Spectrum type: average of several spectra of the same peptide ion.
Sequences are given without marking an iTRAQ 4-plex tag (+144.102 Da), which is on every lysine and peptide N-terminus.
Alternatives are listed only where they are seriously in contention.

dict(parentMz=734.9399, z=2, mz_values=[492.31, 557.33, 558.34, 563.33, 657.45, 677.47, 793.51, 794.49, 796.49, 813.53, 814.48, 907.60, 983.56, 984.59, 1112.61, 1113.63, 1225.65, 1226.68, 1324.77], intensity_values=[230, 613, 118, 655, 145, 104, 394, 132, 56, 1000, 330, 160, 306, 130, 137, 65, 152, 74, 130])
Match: VLEAVHIASNK
P(correct): 0.99
Chemical formula: C60[13C]6H113N17[15N]2O18 | Explained intensity: 89% | Source protein: Serine hydroxymethyltransferase 1, mitochondrial (SHM1, Q9SZJ5) | Species: Arabidopsis thaliana | Order not fixed by the main ion series: S9-K11
Annotated peaks: [(492.31, "y3"), (557.33, "b4"), (558.34, "b4 isotope"), (563.33, "y4"), (793.51, "b6"), (794.49, "b6 isotope"), (796.49, "y6-NH3"), (813.53, "y6"), (814.48, "y6 isotope"), (983.56, "y8"), (984.59, "y8 isotope"), (1112.61, "y9"), (1113.63, "y9 isotope"), (1225.65, "y10"), (1226.68, "y10 isotope")]

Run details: This one is from Arabidopsis thaliana. Tandem mass spectra were obtained by CID. Low-resolution MS/MS; allow 0.5 m/z on fragment masses.